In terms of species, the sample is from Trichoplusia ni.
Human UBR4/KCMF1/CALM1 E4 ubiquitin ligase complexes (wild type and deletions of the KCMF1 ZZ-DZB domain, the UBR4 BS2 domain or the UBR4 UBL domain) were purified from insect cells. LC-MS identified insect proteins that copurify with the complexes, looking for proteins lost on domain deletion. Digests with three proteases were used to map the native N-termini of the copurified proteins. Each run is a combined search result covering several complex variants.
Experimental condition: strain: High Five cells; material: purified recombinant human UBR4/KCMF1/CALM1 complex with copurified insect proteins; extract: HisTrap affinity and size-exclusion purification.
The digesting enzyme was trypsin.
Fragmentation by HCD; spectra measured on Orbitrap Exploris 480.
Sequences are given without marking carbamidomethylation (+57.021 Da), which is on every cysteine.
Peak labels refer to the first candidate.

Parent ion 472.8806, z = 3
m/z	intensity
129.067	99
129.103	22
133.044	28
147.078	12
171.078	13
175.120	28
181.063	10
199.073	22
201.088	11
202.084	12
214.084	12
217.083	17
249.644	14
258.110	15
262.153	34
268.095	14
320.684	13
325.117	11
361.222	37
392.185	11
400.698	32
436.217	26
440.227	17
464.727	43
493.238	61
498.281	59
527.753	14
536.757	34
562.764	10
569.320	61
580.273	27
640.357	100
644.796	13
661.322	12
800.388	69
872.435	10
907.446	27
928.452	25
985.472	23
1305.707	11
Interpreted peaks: b2 = 129.067, imm C(cam) = 133.044, y1 = 175.120, internal-ES-18 = 199.073, internal-AE = 201.088, internal-SGG = 202.084, internal-ES = 217.083, y4(2+) = 249.644, b3 = 258.110, y2 = 262.153, y6(2+) = 320.684, y3 = 361.222, y7-17(2+) = 392.185, y7(2+) = 400.698, y8(2+) = 436.217, y9(2+) = 464.727, y10(2+) = 493.238, y4 = 498.281, y11-18(2+) = 527.753, y11(2+) = 536.757, y5 = 569.320, y12(2+) = 580.273, y6 = 640.357, y13(2+) = 644.796, y7 = 800.388, y9 = 928.452, y10 = 985.472
Best match: GAESSGGACAAHVSR (confidence 0.99)
PTMs: only the fixed ones | Chemical formula: C54H89N21O22S | Calculated monoisotopic mass: 1415.6212 Da | Error: -0.8 ppm | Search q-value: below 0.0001 | Organism: Trichoplusia ni | Precursor neutral mass: 1415.620 Da